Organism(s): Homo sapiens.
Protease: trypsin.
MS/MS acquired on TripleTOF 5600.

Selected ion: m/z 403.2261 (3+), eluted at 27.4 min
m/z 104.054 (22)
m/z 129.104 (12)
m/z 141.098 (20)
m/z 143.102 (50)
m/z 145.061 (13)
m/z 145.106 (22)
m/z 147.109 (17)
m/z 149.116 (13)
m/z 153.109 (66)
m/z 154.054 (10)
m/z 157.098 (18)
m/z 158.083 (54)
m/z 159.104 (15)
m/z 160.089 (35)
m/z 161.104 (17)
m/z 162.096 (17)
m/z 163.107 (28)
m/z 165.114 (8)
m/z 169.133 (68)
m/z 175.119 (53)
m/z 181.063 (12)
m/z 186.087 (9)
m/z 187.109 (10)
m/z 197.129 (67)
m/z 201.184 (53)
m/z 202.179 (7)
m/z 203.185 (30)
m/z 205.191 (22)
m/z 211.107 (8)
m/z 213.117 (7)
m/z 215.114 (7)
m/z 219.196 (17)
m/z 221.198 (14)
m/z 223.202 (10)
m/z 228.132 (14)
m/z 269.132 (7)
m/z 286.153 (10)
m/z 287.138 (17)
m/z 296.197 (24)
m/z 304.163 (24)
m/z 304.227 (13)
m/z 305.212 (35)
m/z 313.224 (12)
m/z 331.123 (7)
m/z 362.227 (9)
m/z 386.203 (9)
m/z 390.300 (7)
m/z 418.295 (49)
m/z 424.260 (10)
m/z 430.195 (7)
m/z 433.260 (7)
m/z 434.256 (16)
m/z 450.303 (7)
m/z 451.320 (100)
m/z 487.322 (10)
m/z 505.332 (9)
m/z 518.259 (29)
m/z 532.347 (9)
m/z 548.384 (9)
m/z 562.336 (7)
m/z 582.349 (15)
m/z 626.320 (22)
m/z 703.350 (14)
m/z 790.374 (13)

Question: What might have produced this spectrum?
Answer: {"[+304.2054]-LSGQDVER": "almost certain"}

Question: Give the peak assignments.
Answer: {"175.119": "y1+", "304.163": "y2+", "518.259": "y4+", "703.350": "y6+", "790.374": "y7+", "418.295": "b1+", "505.332": "b2+", "286.153": "y2-H2O+", "287.138": "y2-NH3+", "386.203": "y3-NH3+", "487.322": "b2-H2O+", "390.300": "a1+", "305.212": "cleaved tag"}